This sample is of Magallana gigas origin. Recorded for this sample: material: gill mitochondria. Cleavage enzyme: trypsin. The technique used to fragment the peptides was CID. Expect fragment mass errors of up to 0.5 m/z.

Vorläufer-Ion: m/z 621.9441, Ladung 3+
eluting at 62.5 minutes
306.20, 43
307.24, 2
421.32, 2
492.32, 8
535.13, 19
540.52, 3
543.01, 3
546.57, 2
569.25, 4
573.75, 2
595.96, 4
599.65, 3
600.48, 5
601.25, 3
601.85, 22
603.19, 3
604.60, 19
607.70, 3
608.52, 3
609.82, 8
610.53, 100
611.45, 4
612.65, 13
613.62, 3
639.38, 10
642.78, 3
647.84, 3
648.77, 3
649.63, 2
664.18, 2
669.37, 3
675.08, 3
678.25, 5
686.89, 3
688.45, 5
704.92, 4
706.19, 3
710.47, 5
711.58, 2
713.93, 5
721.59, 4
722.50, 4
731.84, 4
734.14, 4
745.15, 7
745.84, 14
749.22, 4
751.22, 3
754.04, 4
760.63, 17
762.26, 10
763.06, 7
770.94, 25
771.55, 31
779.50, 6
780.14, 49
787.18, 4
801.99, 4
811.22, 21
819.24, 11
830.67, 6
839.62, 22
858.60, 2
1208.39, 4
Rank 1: WGTGNTYMDKAFADMR 0.99
Chemical formula: C81H118N22O25S2
Monoisotopic mass: 1862.8080 Da
Matched intensity: 44%
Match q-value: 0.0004
Residues whose order the peaks leave open: T6-Y7, M8-K10, M15-R16
Ion assignments: 306.20 y2; 421.32 y3; 492.32 y4; 535.13 y14-H2O 3+; 543.01 y9 2+; 604.60 b11-H2O 2+; 639.38 y5; 675.08 y11 2+; 686.89 b12 2+; 710.47 y6; 711.58 y6 isotope; 731.84 y12 2+; 760.63 y13 2+; 762.26 b7-H2O; 770.94 b14-H2O 2+; 780.14 b14 2+; 811.22 y14 2+; 839.62 y15 2+